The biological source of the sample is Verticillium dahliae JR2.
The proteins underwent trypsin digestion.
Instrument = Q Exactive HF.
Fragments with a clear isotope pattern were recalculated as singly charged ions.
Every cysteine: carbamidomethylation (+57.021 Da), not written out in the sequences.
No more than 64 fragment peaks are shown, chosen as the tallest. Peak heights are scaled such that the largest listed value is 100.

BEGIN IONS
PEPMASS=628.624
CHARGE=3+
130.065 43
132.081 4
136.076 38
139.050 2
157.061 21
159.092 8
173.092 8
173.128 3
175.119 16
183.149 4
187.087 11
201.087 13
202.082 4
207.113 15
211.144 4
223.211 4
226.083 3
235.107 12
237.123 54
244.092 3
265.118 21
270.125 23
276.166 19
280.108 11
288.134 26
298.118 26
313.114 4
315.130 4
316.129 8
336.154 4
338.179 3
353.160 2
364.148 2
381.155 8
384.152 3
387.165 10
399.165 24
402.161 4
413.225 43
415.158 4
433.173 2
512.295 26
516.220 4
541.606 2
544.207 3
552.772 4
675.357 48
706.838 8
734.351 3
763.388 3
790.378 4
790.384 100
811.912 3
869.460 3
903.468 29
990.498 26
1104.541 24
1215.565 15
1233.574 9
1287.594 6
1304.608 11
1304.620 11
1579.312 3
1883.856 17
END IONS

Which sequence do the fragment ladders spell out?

The precursor has m/z 628.624 and charge 3+, which gives a neutral mass of 1882.850 Da.

y ions: C-terminus first, starting mass water plus a proton (19.018):
y1 175.119: +156.101 = R
y2 276.166: +101.047 = T
y3 413.225: +137.059 = H
y4 512.295: +99.070 = V
y5 675.357: +163.062 = Y
y6 790.384: +115.027 = D
y7 903.468: +113.084 = L/I
y8 990.498: +87.030 = S
y9 1104.541: +114.043 = N
y10 1233.574: +129.033 = E
y11 1304.620: +71.046 = A
Difference between MH+ and the last y ion: 579.24 = a gap (residues unknown)

From these steps alone: (579.24 Da)AENSLDYVHTR. I and L are not distinguished.

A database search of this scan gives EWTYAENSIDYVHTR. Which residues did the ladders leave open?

- EWTY: calculated 579.233, observed 579.24
Calculated mass 1882.849 Da; observed 1882.850 Da.

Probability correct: 99%
Interpreted peaks: 136.076 -> imm(Y), 159.092 -> imm(W), 173.092 -> internal AE-CO, 175.119 -> y1, 201.087 -> internal AE, 202.082 -> internal NS, 207.113 -> y3^2+, 226.083 -> internal EN-H2O, 235.107 -> internal YA, 237.123 -> internal TY-CO, 244.092 -> internal EN, 265.118 -> internal TY, 276.166 -> y2, 288.134 -> a2, 298.118 -> b2-H2O, 315.130 -> internal AEN, 316.129 -> b2, 336.154 -> internal TYA, 338.179 -> y5^2+, 364.148 -> internal YAE, 399.165 -> b3-H2O, 402.161 -> internal AENS, 413.225 -> y3, 512.295 -> y4, 552.772 -> y9^2+, 675.357 -> y5, 734.351 -> y12^2+, 790.384 -> y6, 903.468 -> y7, 990.498 -> y8, 1104.541 -> y9, 1215.565 -> y10-H2O, 1233.574 -> y10, 1287.594 -> y11-NH3, 1304.620 -> y11, 1883.856 -> parent